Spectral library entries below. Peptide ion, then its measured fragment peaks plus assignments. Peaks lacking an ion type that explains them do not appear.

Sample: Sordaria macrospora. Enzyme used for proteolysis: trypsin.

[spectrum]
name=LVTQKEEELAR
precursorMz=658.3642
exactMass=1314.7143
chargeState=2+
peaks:
1103.559 | 0.231 y9,
1002.505 | 0.091 y8,
874.462 | 0.518 y7,
746.363 | 1.000 y6,
728.359 | 0.060 y6-H2O,
617.327 | 0.129 y5,
552.288 | 0.390 y9^2,
488.282 | 0.127 y4,
314.207 | 0.129 b3,
246.157 | 0.053 y2,
230.113 | 0.459 int(TQ),
213.159 | 0.631 b2,
185.165 | 0.972 a2,
175.119 | 0.261 y1,
101.071 | 0.096 imm Q
Posterior probability: 99%

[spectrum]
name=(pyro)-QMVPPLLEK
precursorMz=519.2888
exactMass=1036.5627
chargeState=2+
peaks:
795.493 | 0.014 y7,
696.432 | 1.000 y6,
678.420 | 0.092 y6-H2O,
599.376 | 0.467 y5,
581.370 | 0.016 y5-H2O,
550.324 | 0.161 int(PPLLE),
502.324 | 0.044 y4,
453.270 | 0.042 int(PLLE),
421.280 | 0.098 int(PPLL),
389.239 | 0.074 y3,
348.718 | 0.427 y6^2,
342.149 | 0.033 b3,
324.228 | 0.036 int(PLL),
314.154 | 0.060 a3,
308.196 | 0.064 int(PPL),
300.192 | 0.029 y5^2,
276.155 | 0.041 y2,
258.144 | 0.024 y2-H2O,
243.080 | 0.075 b2,
215.085 | 0.058 a2,
211.144 | 0.031 int(PL),
197.128 | 0.013 int(VP),
183.149 | 0.013 int(PL-CO),
169.133 | 0.015 int(VP-CO),
147.113 | 0.089 y1,
130.086 | 0.027 y1-NH3,
129.102 | 0.068 y1-H2O,
104.053 | 0.069 imm M,
102.055 | 0.059 imm E,
86.097 | 0.178 imm L/I,
84.081 | 0.033 imm K-NH3,
84.045 | 0.035 a1
Posterior probability: 99%